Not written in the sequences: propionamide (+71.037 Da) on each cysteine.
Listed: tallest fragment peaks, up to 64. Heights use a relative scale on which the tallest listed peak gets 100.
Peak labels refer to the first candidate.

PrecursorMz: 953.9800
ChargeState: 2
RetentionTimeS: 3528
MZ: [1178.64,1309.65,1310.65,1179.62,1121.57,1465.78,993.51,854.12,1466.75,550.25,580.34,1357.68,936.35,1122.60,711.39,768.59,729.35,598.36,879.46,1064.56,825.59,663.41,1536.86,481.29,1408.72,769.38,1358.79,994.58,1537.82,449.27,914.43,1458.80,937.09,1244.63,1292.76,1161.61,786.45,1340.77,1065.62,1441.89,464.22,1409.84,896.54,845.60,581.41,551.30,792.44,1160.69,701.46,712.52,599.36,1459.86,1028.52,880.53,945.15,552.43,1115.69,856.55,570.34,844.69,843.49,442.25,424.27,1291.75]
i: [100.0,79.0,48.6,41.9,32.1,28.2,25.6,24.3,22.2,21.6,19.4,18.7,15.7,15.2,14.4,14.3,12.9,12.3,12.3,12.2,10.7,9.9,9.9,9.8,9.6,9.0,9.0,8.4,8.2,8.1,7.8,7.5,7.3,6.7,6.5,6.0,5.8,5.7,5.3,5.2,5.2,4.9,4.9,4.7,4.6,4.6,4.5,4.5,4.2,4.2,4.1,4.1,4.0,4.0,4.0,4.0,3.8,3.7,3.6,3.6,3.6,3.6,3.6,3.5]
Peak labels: b5-H2O 424.27, b5 442.25, y4 449.27, b6-H2O 481.29, y5 550.25, y5 isotope 551.30, a7 570.34, b7-H2O 580.34, b7-H2O isotope 581.41, b7 598.36, b7 isotope 599.36, y6 663.41, a8 701.46, b8-H2O 711.39, b8-H2O isotope 712.52, b8 729.35, b9 786.45, y7 792.44, y17^2+ or b10-H2O 825.59, b10 843.49, y18^2+ 854.12, y8 879.46, y8 isotope 880.53, b11-H2O 896.54, b11 914.43, prec-H2O^2+ 945.15, y9 993.51, y9 isotope 994.58, b12 1028.52, y10 1064.56, y10 isotope 1065.62, b13 1115.69, y11 1121.57, y11 isotope 1122.60, y12-H2O 1160.69, y12-NH3 1161.61, y12 1178.64, y12 isotope 1179.62, b14 1244.63, y13-H2O 1291.75, y13 1309.65, y13 isotope 1310.65, b15-NH3 1340.77, b15 1357.68, b15 isotope 1358.79, y14 1408.72, y14 isotope 1409.84, b16 1458.80, b16 isotope 1459.86, y15 1465.78, y15 isotope 1466.75, y16 1536.86, y16 isotope 1537.82
What it could be:
#1 SLGLAGVMGGANSEITSNTK	99%
Modifications: none; Elemental formula: C78H135N23O30S; Bonds covered: 14 of 19; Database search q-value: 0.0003; Species: Clostridioides difficile; Residues the ladder does not order: S1-L2, G3-L4, S17-K20

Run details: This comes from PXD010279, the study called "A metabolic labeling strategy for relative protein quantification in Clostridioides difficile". The sample is from Clostridioides difficile 630. The sample: strain: 630Δerm; material: cells; extract: cytosolic protein fraction; medium: brain heart infusion (BHI) complex medium; time: late exponential phase; internal standard: 15N-labelled cells grown on 15N-CDCM. Cleaved with trypsin. Recorded with CID fragmentation (instrument: LTQ Orbitrap Velos). Expect fragment mass errors of up to 0.5 m/z.